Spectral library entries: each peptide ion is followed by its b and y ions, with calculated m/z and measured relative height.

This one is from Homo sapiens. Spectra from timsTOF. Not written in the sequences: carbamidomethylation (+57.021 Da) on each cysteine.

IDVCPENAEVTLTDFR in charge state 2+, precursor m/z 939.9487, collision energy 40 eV
322.187 50 y2+
328.187 69 b3+
437.214 45 y3+
488.217 68 b4+
538.262 45 y4+
651.346 52 y5+
714.313 41 b6+
752.394 66 y6+
828.356 69 b7+
851.462 65 y7+
899.393 74 b8+
980.505 36 y8+
1028.435 100 b9+
1051.542 40 y9+
1165.585 60 y10+
1391.680 59 y12+
1551.711 56 y13+

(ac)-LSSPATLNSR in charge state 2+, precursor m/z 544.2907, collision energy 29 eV
243.134 6 b2+
262.151 4 y2+
330.166 4 b3+
376.194 10 y3+
427.219 2 b4+
489.278 15 y4+
498.256 4 b5+
590.326 34 y5+
599.304 1 b6+
661.363 34 y6+
758.416 100 y7+
826.430 5 b8+
845.448 66 y8+
913.463 2 b9+
932.480 25 y9+

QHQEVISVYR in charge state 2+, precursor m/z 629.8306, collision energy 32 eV
437.251 96 y3+
524.283 60 y4+
637.367 100 y5+
735.378 46 b6+
736.435 50 y6+
865.478 58 y7+
993.536 36 y8+

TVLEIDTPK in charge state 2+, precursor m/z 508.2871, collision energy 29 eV
201.123 29 b2+
244.166 20 y2+
345.213 55 y3+
443.250 44 b4+
460.240 37 y4+
573.324 23 y5+
702.367 100 y6+
772.409 36 b7+
815.451 53 y7+